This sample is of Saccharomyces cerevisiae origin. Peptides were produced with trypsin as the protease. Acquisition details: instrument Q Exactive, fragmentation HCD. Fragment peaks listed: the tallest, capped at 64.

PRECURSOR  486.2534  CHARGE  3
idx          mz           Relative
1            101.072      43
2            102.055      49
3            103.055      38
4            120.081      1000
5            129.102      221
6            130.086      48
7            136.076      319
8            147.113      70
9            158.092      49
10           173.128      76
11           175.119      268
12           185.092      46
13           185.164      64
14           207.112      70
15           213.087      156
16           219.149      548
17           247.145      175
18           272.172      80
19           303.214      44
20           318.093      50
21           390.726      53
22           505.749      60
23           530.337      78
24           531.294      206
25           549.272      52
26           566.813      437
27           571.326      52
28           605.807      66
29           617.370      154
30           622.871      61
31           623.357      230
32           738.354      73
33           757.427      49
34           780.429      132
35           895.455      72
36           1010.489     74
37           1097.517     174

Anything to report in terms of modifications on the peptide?
No.

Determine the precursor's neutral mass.
The calculation (m/z − 1.00728) × 3 returns 1455.738 Da.

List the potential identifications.
FVLSDDYSNLKR
Est. probability: 0.99
Runners-up: none close

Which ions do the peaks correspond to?
120.081 imm F
136.076 imm Y
158.092 y1-NH3
175.119 y1
219.149 a2
247.145 b2
303.214 y2
318.093 int(SDD)
390.726 y6++
505.749 y8++
530.337 y4
549.272 y9++
605.807 y10++
617.370 y5
780.429 y6
895.455 y7
1010.489 y8
1097.517 y9

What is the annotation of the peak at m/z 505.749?
m/z 505.749 represents y8++, namely the last 8 residues (DDYSNLKR), charge 2+.

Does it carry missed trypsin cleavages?
Yes; the enzyme missed 1, after K11.